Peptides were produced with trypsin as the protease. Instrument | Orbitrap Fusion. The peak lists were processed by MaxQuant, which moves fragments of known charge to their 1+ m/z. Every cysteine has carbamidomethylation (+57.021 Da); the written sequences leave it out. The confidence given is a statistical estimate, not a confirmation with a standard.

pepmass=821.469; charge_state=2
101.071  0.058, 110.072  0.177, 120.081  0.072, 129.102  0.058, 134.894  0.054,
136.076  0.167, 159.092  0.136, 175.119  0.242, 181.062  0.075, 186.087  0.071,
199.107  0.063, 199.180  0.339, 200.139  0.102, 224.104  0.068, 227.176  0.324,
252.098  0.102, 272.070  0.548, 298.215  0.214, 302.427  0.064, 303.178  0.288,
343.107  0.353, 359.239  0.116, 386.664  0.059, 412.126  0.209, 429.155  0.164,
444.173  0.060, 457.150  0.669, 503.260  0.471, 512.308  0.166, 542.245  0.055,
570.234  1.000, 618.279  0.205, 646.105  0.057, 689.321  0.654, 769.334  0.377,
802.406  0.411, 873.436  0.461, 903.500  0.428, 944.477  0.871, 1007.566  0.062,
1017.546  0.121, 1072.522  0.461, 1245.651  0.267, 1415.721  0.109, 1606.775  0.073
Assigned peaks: 175.119 y1 +R, 359.239 y3 +IA, 903.500 y8, 1017.546 y9 +N, 1245.651 y11 +DI, 227.176 b2 +II, 298.215 b3 +A, 512.308 b5 +VD, 199.180 a2, 120.081 imm F
Possible peptides:
  IIAVDINPGKFDIAR	99%
Theoretical neutral mass: 1640.9250 Da | Share of listed intensity explained: 21% | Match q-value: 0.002 | Measured neutral mass: 1640.923 Da